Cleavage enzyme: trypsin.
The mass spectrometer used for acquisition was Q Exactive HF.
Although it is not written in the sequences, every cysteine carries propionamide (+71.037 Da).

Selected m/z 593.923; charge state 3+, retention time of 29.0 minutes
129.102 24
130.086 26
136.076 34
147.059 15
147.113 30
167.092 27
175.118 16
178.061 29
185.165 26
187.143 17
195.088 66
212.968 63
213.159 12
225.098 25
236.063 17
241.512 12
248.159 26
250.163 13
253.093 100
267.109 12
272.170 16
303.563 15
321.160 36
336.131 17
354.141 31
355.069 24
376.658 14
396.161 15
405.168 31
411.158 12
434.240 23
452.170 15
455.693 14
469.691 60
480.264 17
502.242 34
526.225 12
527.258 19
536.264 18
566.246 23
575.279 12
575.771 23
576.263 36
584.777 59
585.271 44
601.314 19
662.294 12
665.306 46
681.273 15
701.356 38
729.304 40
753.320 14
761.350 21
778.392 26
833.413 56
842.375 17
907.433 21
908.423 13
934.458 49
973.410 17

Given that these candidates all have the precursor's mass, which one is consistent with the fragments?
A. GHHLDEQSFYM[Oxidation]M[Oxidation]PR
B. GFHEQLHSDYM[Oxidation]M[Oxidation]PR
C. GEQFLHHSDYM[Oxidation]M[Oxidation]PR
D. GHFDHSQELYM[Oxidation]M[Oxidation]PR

D - GHFDHSQELYM[Oxidation]M[Oxidation]PR. How many b and y ions match? 7 for A, 6 for B, 7 for C and 11 for D.

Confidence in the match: secure, 99%
Labelled peaks: {"y1": 175.118, "y2": 272.170, "y4": 566.246, "y5": 729.304, "y6": 842.375, "y10^2+": 662.294, "b2": 195.088, "b6": 681.273, "b7^2+": 405.168, "b8^2+": 469.691, "b9^2+": 526.225, "y4-CH4SO": 502.242, "y5-CH4SO": 665.306, "y6-CH4SO": 778.392, "y7-CH4SO": 907.433, "b7-H2O^2+": 396.161, "a2": 167.092, "imm. Y": 136.076}
Likely interfering peptide: DHTGGIGDICK (2+), giving y1 147.113, b2 253.093, y2 321.160, b3 354.141, b4 411.158, y3 434.240, b8 753.320, y8 833.413, y9 934.458